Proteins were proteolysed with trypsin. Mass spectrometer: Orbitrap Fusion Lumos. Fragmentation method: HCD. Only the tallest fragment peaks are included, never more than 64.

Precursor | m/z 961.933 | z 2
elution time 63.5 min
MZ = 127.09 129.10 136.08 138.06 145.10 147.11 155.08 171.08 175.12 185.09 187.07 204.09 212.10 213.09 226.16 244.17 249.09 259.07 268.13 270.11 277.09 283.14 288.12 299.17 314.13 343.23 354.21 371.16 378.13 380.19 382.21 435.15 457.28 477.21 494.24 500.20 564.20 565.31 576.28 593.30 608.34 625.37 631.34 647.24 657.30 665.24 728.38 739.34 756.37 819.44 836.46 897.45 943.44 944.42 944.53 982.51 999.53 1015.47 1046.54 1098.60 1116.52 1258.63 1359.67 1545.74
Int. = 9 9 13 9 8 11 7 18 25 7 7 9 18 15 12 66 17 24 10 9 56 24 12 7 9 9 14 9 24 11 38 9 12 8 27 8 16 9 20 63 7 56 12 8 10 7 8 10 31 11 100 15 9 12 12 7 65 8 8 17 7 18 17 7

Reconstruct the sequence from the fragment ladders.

Precursor m/z = 961.933, charge = 2+, neutral mass = 1921.851 Da.

For the y series, read from the C-terminus and start from water plus a proton (19.018):
y1 147.11: +128.09 = K
y2 244.17: +97.06 = P
y3 343.23: +99.06 = V
y4 457.28: +114.05 = N
y6 625.37: +168.09 = possibly A + P
y8 836.46: +211.09 = possibly N + P
y9 999.53: +163.07 = Y
y10 1098.60: +99.07 = V
y11 1258.63: +160.03 = C(+57.02)
y12 1359.67: +101.04 = T
y 1545.74: +186.07 = possibly W, or A + D, or E + G
Intact peptide (MH+) less the final y ion: 377.12 = an open gap

The b-ion series, read from the N-terminus, with a start of 1.007 (one proton):
b2 277.09: +276.08 = possibly E + M(+15.99)
b3 378.13: +101.04 = T
b4 435.15: +57.02 = G
b5 564.20: +129.05 = E
b6 665.24: +101.04 = T

The steps fix [276.08]TGETC(+57.02)VY[211.09][168.09]NVPK, where a mass stands for residues that they leave open.

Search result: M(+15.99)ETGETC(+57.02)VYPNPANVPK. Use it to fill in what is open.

276.08: M(+15.99)E, 276.078 by calculation
211.09: PN, 211.096 by calculation
168.09: PA, 168.090 by calculation
The whole peptide comes to 1921.855 Da, against 1921.851 measured.

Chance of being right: 99%
Matched peaks: y1 (147.11); y2 (244.17); y3 (343.23); y4 (457.28); y6 (625.37); y8 (836.46); y9 (999.53); y10 (1098.60); y11 (1258.63); y12 (1359.67); y14 (1545.74); b2 (277.09); b3 (378.13); b4 (435.15); b5 (564.20); b6 (665.24); y1-H2O (129.10); y2-H2O (226.16); y6-NH3 (608.34); y8-NH3 (819.44); y9-NH3 (982.51); b2-CH4SO (213.09); b2-H2O (259.07); b3-CH4SO (314.13); b4-CH4SO (371.16); b5-CH4SO (500.20); b6-H2O (647.24); a2 (249.09); int(GE) (187.07); int(PN) (212.10); int(ETG-H2O) (270.11); int(NPA) (283.14); int(ETG) (288.12); int(PNPA) (380.19); int(PANV) (382.21); int(PNPAN) (494.24); int(PNPANV) (593.30); immonium Y (136.08)